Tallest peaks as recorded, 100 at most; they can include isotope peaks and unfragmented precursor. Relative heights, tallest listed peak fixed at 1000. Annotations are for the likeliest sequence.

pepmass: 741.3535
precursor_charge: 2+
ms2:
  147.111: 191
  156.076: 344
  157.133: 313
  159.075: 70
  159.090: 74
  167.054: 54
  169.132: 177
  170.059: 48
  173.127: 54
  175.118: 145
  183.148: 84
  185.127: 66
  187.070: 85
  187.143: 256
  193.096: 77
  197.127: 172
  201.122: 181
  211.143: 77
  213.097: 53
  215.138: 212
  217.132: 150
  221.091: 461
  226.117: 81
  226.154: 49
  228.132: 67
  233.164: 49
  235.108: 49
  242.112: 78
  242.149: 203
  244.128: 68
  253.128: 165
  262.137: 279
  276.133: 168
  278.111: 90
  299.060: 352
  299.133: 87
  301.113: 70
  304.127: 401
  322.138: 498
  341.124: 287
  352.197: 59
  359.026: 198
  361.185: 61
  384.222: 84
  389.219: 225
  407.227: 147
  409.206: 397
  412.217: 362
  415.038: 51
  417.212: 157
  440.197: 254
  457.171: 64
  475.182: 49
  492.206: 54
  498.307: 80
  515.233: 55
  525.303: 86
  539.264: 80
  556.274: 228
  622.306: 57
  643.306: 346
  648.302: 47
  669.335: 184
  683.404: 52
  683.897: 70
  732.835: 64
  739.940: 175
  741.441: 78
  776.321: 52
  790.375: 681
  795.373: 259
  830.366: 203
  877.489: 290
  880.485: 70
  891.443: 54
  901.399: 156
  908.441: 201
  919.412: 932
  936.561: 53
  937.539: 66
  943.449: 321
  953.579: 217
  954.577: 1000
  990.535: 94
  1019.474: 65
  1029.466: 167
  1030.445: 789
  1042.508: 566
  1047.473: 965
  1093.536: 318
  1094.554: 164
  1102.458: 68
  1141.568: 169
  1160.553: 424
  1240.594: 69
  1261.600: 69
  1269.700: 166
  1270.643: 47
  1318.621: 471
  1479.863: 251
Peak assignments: 147.111 y1 +K, 262.137 y2 +D, 409.206 y3 +F, 556.274 y4 +F, 643.306 y5 +S, 790.375 y6 +F, 919.412 y7 +E, 1047.473 y8 +Q, 1160.553 y9 +L, 1261.600 y10 +T, 1318.621 y11 +G, 221.091 b2 +YG, 322.138 b3 +T, 244.128 y2-H2O, 901.399 y7-H2O, 1029.466 y8-H2O, 1030.445 y8-NH3, 515.233 y8-H2O++, 622.306 y10-H2O++, 304.127 b3-H2O, 417.212 b4-H2O, 193.096 a2, 732.835 p-NH3++, 159.075 int GT, 187.143 int TL-CO, 197.127 int TL-H2O, 215.138 int TL, 235.108 int FS, 242.149 int LQ, 492.206 int QEFS
Possible peptides:
* YGTLQEFSFFDK (very high)
Mass error: +3.4 ppm
Matched intensity: 46%
Backbone bonds with an ion: 11 of 11
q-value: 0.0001
From protein: Paired amphipathic helix protein Sin3b (SIN3B, O75182)
Protein positions: 302-313
Observed mass: 1480.692 Da
Order not fixed by the main ion series: none

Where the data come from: Organism(s): Homo sapiens. Recorded for this sample: strain: HCT116; material: cells; treatment: doxorubicin and biotin; dose: doxorubicin 1 µM; biotin 50 µM; time: 24 h; medium: McCoy's 5A with dialyzed FBS; extract: streptavidin enrichment of biotinylated proteins. The digest was prepared with trypsin. Data acquired on Q Exactive. Charge deconvolution was applied to those fragments whose charge was readable.